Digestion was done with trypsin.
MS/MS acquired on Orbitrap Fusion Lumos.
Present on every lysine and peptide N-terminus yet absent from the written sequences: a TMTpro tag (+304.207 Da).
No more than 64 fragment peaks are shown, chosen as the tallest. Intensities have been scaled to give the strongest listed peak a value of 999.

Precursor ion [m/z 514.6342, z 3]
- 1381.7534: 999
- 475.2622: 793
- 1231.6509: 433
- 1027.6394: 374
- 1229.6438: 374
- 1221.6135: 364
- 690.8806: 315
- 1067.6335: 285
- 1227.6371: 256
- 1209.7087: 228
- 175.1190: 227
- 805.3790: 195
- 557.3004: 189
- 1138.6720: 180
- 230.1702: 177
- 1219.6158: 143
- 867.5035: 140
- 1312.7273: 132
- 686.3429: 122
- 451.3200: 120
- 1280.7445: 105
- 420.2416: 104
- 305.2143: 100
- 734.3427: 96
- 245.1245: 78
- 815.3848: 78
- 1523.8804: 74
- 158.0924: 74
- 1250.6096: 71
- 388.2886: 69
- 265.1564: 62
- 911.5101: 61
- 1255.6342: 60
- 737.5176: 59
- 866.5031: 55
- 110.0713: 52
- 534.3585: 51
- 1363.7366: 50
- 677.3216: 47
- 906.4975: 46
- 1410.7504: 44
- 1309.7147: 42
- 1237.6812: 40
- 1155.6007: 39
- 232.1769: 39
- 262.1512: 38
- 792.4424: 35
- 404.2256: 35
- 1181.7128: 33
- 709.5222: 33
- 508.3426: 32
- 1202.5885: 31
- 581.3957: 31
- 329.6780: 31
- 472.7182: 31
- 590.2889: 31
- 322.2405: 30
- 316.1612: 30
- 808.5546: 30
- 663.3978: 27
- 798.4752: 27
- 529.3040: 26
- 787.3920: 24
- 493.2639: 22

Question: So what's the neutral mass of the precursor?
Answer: It comes to 1540.881 Da, via (m/z − 1.00728) × 3.

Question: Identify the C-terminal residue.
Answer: R (arginine).

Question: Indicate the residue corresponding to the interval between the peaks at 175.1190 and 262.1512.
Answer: The spacing of 87.0322 matches serine (S), whose residue mass is 87.0320.

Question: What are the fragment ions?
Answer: y_1+ = 175.12 | y_2+ = 262.15 | y_4+ = 404.23 | y_5+ = 475.26 | y_6+ = 590.29 | y_7+ = 677.32 | y_8+ = 734.34 | y_9+ = 805.38 | b_1+ = 737.52 | b_2+ = 808.55 | b_5+ = 1067.63 | b_6+ = 1138.67 | b_7+ = 1209.71 | b_8+ = 1280.74 | y_1-NH3+ = 158.09 | y_2-NH3+ = 245.12 | y_3-NH3+ = 316.16 | a_1+ = 709.52 | a_7+ = 1181.71 | tag ion = 305.21

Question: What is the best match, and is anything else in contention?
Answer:
- KAGSDAAASR (prob. 99%)

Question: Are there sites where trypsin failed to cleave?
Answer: Missed sites: 1, after K1.

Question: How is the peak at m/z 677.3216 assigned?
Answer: The ion y_7+ accounts for m/z 677.3216: the last 7 residues (SDAAASR), charge 1+.

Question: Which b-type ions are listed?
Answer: b1, b2, b5, b6, b7 and b8.

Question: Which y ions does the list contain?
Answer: y1, y2, y4, y5, y6, y7, y8 and y9.